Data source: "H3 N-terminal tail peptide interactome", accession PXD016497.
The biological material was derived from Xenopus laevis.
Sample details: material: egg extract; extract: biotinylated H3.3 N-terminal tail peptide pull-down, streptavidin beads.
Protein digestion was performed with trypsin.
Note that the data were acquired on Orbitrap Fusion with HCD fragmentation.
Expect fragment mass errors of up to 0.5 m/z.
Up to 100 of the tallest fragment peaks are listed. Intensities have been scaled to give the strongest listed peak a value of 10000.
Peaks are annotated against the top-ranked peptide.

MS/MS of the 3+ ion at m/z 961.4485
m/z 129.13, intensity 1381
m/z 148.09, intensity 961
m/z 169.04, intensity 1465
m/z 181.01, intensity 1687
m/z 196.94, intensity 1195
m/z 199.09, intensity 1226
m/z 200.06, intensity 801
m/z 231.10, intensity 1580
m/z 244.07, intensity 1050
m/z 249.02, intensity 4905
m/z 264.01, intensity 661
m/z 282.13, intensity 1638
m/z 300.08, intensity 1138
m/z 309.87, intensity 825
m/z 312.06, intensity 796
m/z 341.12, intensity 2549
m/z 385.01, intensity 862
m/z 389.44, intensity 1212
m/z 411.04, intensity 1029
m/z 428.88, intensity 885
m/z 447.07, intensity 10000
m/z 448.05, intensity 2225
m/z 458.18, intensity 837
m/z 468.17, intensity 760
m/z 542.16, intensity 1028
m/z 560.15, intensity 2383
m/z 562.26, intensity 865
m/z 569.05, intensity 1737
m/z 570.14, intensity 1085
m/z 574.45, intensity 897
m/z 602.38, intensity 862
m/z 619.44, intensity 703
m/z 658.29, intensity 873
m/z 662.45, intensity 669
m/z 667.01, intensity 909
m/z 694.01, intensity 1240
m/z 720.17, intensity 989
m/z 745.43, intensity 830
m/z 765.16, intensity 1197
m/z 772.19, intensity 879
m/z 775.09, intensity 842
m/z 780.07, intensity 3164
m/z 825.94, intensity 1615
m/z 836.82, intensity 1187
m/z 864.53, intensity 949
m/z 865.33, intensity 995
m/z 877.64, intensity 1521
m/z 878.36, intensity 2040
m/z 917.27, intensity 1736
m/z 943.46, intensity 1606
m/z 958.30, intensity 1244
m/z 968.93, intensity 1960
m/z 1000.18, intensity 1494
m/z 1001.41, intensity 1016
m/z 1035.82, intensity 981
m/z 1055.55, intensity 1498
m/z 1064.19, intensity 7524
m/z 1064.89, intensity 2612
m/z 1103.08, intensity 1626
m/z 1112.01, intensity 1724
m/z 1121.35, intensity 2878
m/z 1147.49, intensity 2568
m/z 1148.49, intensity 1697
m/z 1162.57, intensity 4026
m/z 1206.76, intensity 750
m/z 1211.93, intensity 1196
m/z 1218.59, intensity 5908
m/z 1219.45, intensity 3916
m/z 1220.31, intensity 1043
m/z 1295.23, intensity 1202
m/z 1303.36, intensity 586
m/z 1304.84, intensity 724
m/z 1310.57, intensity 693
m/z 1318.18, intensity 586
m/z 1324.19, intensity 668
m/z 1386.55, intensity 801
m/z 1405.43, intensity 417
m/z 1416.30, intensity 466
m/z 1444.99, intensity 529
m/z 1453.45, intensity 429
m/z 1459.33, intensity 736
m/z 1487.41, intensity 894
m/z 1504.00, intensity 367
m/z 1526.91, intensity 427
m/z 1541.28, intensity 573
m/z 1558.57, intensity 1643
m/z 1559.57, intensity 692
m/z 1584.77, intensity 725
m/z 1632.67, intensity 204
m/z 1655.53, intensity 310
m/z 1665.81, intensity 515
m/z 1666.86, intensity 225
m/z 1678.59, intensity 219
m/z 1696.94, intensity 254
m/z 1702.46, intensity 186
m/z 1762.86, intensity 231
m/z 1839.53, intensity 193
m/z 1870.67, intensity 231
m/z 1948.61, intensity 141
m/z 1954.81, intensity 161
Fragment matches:
m/z 148.09: y1 +E
m/z 249.02: y2 +T
m/z 447.07: y4 +PT
m/z 560.15: y5 +L
m/z 772.19: b7
m/z 1147.49: b10 +MED
m/z 574.45: b10^2
m/z 658.29: b12^2 +AP
m/z 1386.55: b13 +A
m/z 694.01: b13^2
m/z 1558.57: b15 +GD
m/z 780.07: b15^2
m/z 1655.53: b16 +P
m/z 878.36: b17^2 +V
m/z 1000.18: b19^2 +DE
m/z 667.01: b19^3
m/z 1064.19: b20^2 +Q
m/z 775.09: b22^3 +PV
m/z 231.10: y2-H2O
m/z 542.16: y5-H2O
m/z 199.09: b2-NH3
m/z 411.04: b4-H2O
m/z 1218.59: b23^2 or b11
m/z 448.05: y4 13C
m/z 1148.49: b10 13C
m/z 1559.57: b15 13C
Best match: KSRGDVEMEDAPAGDPVDEQPVLPTTE (confidence 99%)
Modifications: none
Formula: C120H192N32O48S
Precursor mass error: -1.8 ppm
Bond coverage: 13 of 26
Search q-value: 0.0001
Taxon: Xenopus laevis
Residues the ladder does not order: K1-E7, M8-D10, A11-P12, G14-D15, D18-E19, P21-V22, P24-T25